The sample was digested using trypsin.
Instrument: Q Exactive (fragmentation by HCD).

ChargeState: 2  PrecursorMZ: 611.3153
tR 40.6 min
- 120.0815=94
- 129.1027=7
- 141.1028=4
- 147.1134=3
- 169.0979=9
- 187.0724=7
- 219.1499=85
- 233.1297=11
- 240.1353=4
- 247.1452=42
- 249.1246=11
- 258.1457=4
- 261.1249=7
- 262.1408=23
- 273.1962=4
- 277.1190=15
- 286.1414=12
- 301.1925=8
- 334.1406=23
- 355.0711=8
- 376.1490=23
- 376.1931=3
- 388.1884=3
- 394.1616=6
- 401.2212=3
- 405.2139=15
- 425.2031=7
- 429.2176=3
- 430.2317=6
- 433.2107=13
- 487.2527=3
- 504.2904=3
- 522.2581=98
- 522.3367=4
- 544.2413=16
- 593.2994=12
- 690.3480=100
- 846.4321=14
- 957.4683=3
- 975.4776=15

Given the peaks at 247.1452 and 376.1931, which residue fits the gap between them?
The separation is 129.0479, consistent with glutamate (E) at residue mass 129.0426.

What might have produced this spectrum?
VFEGVPAPYDK
Assignment confidence: 0.99
Could also be: none close

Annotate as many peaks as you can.
y1 +K (147.1134); y2 +D (262.1408); y3 +Y (425.2031); y4 +P (522.2581); y5 +A (593.2994); y6 +P (690.3480); y8 +GV (846.4321); y9 +E (975.4776); b2 +VF (247.1452); b3 +E (376.1931); b4 +G (433.2107); y1-H2O (129.1027); y9-H2O (957.4683); a2 (219.1499); a4 (405.2139); internal PA-CO (141.1028); internal PA (169.0979); internal EG (187.0724); internal PY-CO (233.1297); internal FE-CO (249.1246); internal PY (261.1249); internal FE (277.1190); internal EGV (286.1414); internal FEG (334.1406); internal PYD (376.1490); internal PAPY (429.2176); internal PAPYD (544.2413); Imm-F (120.0815)

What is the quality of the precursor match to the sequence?
Since the calculated m/z is 611.3111, the error works out to +6.8 ppm.

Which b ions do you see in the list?
b2, b3 and b4.